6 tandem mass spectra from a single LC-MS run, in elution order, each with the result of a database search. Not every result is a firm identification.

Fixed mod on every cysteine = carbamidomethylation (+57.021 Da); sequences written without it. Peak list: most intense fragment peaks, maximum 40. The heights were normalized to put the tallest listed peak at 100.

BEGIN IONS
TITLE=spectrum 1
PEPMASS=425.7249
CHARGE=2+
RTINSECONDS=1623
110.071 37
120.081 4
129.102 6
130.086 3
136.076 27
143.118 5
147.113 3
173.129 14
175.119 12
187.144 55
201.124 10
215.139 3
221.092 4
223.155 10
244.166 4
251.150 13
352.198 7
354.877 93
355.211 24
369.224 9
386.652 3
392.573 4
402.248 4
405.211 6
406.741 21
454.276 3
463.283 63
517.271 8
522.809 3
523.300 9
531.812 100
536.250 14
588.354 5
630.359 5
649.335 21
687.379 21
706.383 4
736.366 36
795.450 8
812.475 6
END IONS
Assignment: YGIN(+0.98)NIR
Reliability: probable
Taxon: Mus musculus
Ions assigned: immonium Y = 136.08, y1 = 175.12, b2 = 221.09, y3 = 402.25, y4 = 517.27, y5 = 630.36, y6 = 687.38

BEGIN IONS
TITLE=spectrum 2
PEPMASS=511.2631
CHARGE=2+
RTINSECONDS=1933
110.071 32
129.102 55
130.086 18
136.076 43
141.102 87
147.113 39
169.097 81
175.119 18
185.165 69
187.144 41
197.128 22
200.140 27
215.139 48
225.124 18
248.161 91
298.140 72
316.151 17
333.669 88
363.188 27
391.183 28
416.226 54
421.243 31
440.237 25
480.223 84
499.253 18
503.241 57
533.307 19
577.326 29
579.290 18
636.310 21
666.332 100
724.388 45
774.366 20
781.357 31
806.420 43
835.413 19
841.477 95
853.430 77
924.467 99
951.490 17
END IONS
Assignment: PAEFTIDTK
Reliability: secure
Taxon: Mus musculus
Ions assigned: y1-H2O = 129.10, y1-NH3 = 130.09, a2 = 141.10, y1 = 147.11, b2 = 169.10, y2 = 248.16, b3 = 298.14, y3 = 363.19, y6 = 724.39, b7 = 774.37, y7-H2O = 835.41, y7 = 853.43, y8 = 924.47

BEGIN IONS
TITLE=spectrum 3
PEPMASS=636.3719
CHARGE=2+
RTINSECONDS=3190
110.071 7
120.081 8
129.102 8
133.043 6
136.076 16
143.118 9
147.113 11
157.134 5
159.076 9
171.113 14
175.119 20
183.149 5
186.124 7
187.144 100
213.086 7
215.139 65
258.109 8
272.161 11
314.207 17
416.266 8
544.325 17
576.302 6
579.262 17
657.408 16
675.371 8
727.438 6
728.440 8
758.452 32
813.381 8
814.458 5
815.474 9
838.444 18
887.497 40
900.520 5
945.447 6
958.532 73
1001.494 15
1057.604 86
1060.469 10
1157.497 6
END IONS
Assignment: TIVAETLQQIR
Reliability: secure
Taxon: Mus musculus
Termini: one end was not made by the enzyme
Ions assigned: int VA-CO = 143.12, int VA = 171.11, y1 = 175.12, a2 = 187.14, b2 = 215.14, b3 = 314.21, y3 = 416.27, y4 = 544.33, y5 = 657.41, y6 = 758.45, y7 = 887.50, y8 = 958.53, y9 = 1057.60

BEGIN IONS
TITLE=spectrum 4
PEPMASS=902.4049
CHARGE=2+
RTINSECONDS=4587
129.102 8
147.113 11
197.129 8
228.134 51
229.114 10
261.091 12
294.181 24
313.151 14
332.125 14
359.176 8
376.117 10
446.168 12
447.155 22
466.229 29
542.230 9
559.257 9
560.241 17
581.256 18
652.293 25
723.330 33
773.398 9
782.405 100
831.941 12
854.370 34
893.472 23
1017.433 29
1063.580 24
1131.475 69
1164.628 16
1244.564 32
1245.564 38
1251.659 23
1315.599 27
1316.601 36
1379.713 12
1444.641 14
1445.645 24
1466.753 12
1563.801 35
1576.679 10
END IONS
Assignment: LNMEAINYMAADGDFK with an M+1 precursor
Reliability: favoured
Ions assigned: y1-H2O = 129.10, y1 = 147.11, b2 = 228.13, int ME = 261.09, y2 = 294.18, int MEA = 332.13, b3 = 359.18, int NMEA = 446.17, y4 = 466.23, b5-NH3 = 542.23, b5 = 559.26, y5 = 581.26, y6 = 652.29, y7 = 723.33, y8 = 854.37, y9 = 1017.43, y10 = 1131.48, y11 = 1244.56, y11 isotope = 1245.56, y12 = 1315.60, y12 isotope = 1316.60, y13 = 1444.64, y13 isotope = 1445.65

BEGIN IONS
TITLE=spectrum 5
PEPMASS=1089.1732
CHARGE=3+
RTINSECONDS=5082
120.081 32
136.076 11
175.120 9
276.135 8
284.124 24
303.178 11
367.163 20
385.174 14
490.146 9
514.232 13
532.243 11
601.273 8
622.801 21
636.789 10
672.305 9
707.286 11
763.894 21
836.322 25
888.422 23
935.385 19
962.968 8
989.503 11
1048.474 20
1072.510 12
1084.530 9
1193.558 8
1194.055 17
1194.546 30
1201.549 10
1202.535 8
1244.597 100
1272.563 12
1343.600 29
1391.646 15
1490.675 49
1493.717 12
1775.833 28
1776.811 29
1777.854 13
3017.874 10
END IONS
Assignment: TIHWN(+0.98)GSFQEAAFPGETFPVLVECEDGAR
Reliability: favoured
Ions assigned: immonium F = 120.08, y1 = 175.12, int FQ = 276.14, int PGE = 284.12, y3 = 303.18, int PGET = 385.17, int PGETF = 532.24, b10 2+ = 601.27, y11 2+ = 622.80, b11 2+ = 636.79, b12 2+ = 672.31, y6 = 707.29, y7 = 836.32, y16 2+ = 888.42, y8 = 935.39, y9 = 1048.47, b10 = 1201.55, y11 = 1244.60, b11 = 1272.56, b12 = 1343.60, y12 = 1391.65, b13 = 1490.68, y16 = 1775.83

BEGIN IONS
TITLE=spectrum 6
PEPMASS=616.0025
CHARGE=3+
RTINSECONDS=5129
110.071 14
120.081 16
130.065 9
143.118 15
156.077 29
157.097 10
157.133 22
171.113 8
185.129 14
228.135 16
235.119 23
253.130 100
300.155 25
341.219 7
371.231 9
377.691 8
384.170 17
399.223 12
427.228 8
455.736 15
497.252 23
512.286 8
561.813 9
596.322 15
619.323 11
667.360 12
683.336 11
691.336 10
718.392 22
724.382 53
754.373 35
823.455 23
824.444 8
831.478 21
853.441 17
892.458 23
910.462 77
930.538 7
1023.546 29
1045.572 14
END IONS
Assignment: TPQVEQAVGIVGAVIMPH
Reliability: secure
Taxon: Mus musculus
Termini: one end was not made by the enzyme
Ions assigned: immonium H = 110.07, y1 = 156.08, int VG = 157.10, a2 = 171.11, int QV = 228.14, y2-H2O = 235.12, y2 = 253.13, int AVGI = 341.22, y3 = 384.17, y4 = 497.25, y5 = 596.32, y6 = 667.36, b6 = 683.34, y7 = 724.38, b7 = 754.37, y8 = 823.46, y16 2+ = 824.44, b8 = 853.44, b9-H2O = 892.46, b9 = 910.46, b10 = 1023.55

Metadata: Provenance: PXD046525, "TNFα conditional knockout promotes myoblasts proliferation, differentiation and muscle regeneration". The biological source of the sample is Mus musculus. Sample conditions: material: primary myoblasts; genotype: floxed control (Tnf flox); time: 2 days differentiation; extract: cytoplasmic protein fraction. Protein cleavage by trypsin. Mass spectrometer: Orbitrap Exploris 480. Fragmentation method: HCD.